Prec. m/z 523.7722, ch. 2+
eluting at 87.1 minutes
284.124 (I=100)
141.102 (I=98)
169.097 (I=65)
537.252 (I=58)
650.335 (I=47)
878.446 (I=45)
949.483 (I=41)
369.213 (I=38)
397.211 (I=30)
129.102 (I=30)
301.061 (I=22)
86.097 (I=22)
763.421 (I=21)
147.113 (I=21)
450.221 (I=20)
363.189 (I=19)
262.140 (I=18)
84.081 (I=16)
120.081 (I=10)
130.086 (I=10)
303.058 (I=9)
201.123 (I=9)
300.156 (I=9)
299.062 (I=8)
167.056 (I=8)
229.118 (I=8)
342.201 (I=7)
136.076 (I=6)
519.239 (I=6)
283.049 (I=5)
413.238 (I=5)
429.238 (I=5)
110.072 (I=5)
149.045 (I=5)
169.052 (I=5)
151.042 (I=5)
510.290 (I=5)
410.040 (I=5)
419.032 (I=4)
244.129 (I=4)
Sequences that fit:
1. PADIISSTDK (prob. 99%)
Chemical formula: C44H75N11O18 | Intensity explained: 88% | Bonds covered: 9 of 9 | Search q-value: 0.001 | Protein's organism: Mus musculus | Precursor neutral mass: 1045.530 Da | Specificity: one end was not made by the enzyme | Residues whose order the peaks leave open: none
Matched peaks: 84.081 = Imm-K-NH3; 86.097 = Imm-L/I; 129.102 = y1-H2O; 130.086 = y1-NH3; 141.102 = a2; 147.113 = y1; 169.097 = b2; 201.123 = internal IS; 229.118 = internal DI; 244.129 = y2-H2O; 262.140 = y2; 284.124 = b3; 300.156 = internal ADI; 342.201 = internal DII; 363.189 = y3; 369.213 = a4; 397.211 = b4; 413.238 = internal ADII; 429.238 = internal DIIS; 450.221 = y4; 510.290 = b5; 519.239 = y5-H2O; 537.252 = y5; 650.335 = y6; 763.421 = y7; 878.446 = y8; 949.483 = y9

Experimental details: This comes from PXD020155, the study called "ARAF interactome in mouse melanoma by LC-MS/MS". The biological source of the sample is Mus musculus. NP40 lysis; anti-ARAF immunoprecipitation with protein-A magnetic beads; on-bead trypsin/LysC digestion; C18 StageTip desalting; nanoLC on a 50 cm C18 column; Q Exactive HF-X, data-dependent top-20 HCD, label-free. Experimental condition: strain: NRAS-mutated mouse melanoma cells; material: cultured melanoma cells; medium: HAM F-12 with 10% fetal bovine serum; extract: anti-ARAF immunoprecipitation, on-bead tryptic digest. Protease used: trypsin. The fragmentation method was HCD, and the measurements were made on Q Exactive HF-X.